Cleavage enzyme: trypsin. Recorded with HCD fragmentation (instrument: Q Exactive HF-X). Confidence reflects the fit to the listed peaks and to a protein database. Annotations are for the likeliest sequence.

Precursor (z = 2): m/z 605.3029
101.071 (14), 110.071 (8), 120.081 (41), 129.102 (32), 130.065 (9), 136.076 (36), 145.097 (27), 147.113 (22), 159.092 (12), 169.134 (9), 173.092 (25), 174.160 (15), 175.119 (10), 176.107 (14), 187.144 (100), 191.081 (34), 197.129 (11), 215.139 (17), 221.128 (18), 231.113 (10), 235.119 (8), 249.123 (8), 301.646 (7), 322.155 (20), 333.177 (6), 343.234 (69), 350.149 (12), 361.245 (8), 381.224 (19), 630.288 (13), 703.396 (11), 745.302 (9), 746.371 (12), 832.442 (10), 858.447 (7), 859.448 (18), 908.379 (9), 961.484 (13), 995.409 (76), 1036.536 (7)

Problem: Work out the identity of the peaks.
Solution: [(147.113, "y1 +K"), (333.177, "y3 +AD"), (703.396, "y7"), (832.442, "y8 +E"), (961.484, "y9 +E"), (249.123, "b2 +FT"), (129.102, "y1-H2O"), (231.113, "b2-H2O"), (221.128, "a2"), (120.081, "imm. F")]

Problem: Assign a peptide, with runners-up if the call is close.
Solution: FTEEVSALADK (confidence 99%)